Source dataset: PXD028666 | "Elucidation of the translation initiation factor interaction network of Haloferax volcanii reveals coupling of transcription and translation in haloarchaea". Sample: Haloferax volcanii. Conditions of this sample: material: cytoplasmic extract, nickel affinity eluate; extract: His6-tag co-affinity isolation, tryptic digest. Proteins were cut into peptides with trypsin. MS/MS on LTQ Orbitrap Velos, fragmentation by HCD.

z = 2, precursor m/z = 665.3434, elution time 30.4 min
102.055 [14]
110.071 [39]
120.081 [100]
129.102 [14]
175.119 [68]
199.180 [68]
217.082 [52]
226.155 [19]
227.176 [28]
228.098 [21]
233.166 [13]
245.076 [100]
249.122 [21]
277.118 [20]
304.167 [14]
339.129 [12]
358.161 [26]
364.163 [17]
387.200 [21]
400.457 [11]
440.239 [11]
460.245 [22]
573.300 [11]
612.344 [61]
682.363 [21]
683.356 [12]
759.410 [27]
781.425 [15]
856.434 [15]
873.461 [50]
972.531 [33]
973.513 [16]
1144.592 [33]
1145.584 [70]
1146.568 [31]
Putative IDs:
#1 DEIVNFPKPDR | 0.99
Mods: none
Molecular formula: C59H92N16O19
Calculated mass: 1328.6725 Da
Intensity explained: 53%
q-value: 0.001
Neutral mass: 1328.672 Da
Residues whose order the peaks leave open: D1-E2, P7-K8, P9-D10
Peak assignments: 102.055 (imm E) | 120.081 (imm F) | 175.119 (y1) | 217.082 (a2) | 226.155 (internal PK) | 245.076 (b2) | 358.161 (b3) | 387.200 (y3) | 612.344 (y5) | 759.410 (y6) | 856.434 (y7-17) | 873.461 (y7) | 972.531 (y8)